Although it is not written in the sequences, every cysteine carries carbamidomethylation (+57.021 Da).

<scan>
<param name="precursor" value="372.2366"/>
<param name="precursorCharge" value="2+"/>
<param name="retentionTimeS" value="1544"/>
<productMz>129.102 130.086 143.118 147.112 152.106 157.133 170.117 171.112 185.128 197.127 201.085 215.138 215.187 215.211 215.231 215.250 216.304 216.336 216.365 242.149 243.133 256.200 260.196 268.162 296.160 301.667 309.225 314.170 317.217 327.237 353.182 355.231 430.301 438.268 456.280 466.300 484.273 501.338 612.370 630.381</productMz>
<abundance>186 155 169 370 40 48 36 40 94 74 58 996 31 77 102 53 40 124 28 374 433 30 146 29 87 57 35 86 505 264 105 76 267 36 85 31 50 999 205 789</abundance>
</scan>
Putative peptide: LEALGIK
P(correct): 0.99
Modified residues: none | Elemental formula: C34H62N8O10 | Calculated monoisotopic mass: 742.4589 Da | Error: -0.3 ppm | Intensity explained: 84% | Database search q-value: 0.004 | Neutral mass: 742.459 Da
Assignments: 501.34 -> y5, 215.14 -> a2, 630.38 -> y6, 317.22 -> y3, 243.13 -> b2, 242.15 -> internal ALG, 147.11 -> y1, 430.30 -> y4, 612.37 -> y6-H2O, 129.10 -> y1-H2O, 143.12 -> internal LG-CO, 130.09 -> y1-NH3, 260.20 -> y2, 185.13 -> internal AL, 296.16 -> b3-H2O, 314.17 -> b3, 456.28 -> a5, 355.23 -> internal ALGI, 201.09 -> internal EA, 484.27 -> b5, 157.13 -> internal AL-CO, 171.11 -> internal LG

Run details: Biological source: Mus musculus. The study compares the proteome of small extracellular vesicles isolated from orthotopic prostate tumours in nude mice with those from normal prostate tissue, to find metabolic changes linked to prostate cancer. Tumours came from implanted luciferase-labelled prostate cancer cells, and tissues were harvested after four weeks. sEVs isolated by ultracentrifugation with an iodixanol cushion; urea lysis, reduction and alkylation, acetone precipitation, trypsin digestion, C18 desalting; label-free LC-MS/MS on a Q Exactive HF. Sample details: material: prostate tissue small extracellular vesicles; extract: ultracentrifugation with iodixanol density cushion. For digestion, trypsin was used. Acquisition details: instrument Q Exactive HF, fragmentation HCD.